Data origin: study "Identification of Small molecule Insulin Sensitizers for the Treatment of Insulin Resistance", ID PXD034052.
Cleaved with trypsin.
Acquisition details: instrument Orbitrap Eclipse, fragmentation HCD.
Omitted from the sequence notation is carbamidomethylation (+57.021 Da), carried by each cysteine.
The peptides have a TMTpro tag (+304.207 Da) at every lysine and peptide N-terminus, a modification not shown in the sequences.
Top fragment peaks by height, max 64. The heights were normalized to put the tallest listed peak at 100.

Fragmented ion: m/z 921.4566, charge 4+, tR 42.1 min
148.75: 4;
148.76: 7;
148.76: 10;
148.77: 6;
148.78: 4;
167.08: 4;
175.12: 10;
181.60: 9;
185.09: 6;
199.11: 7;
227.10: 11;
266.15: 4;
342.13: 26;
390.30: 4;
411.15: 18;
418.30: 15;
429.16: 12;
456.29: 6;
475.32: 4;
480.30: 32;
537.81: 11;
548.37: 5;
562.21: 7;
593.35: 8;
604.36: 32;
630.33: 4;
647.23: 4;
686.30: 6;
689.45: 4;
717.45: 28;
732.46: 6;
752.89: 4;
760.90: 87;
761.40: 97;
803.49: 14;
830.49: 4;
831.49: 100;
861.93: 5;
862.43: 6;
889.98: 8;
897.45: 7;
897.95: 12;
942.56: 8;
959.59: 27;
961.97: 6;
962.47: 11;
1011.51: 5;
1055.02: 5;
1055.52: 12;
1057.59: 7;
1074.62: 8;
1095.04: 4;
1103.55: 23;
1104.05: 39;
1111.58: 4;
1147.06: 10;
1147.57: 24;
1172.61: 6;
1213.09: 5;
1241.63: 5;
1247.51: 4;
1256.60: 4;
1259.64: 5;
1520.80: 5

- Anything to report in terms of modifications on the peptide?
  No, there is none to report.

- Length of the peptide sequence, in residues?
  It has 31 residues.

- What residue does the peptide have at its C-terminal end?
  That is arginine (R).

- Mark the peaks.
  SP-18 internal = 167.08, y1 = 175.12, SP internal = 185.09, PE-28 internal = 199.11, PE internal = 227.10, PED internal = 342.13, a1 = 390.30, b1 = 418.30, PEDS internal = 429.16, y4 = 456.29, b2 = 475.32, y8^2 = 480.30, y9^2 = 537.81, PYADD internal = 562.21, y5 = 593.35, b3 = 604.36, PEDSMS internal = 647.23, a4 = 689.45, b4 = 717.45, y13^2 = 760.90, y13^2 iso1 = 761.40, a5 = 803.49, b5 = 831.49, y15^2 = 861.93, y15^2 iso1 = 862.43, y16^2 = 897.45, y16^2 iso1 = 897.95, y8-17 = 942.56, y8 = 959.59, y17^2 = 961.97, y17^2 iso1 = 962.47, y18^2 = 1011.51, y19^2 = 1055.02, b7 = 1057.59, y9 = 1074.62, y20-17^2 = 1095.04, y20^2 = 1103.55, y20^2 iso1 = 1104.05, y21^2 = 1147.06, y21^2 iso1 = 1147.57, b8 = 1172.61, b9-18 = 1241.63, b9 = 1259.64, y13 = 1520.80

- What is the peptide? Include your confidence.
  IGELNPEDSMSPSVEASDPYADDPIRHPALR
Chance of being right: 0.99

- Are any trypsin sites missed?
  1, located after R26.

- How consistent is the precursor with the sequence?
  Calculated m/z: 921.4549; error: +1.8 ppm.

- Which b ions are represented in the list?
  b1, b2, b3, b4, b5, b7, b8 and b9.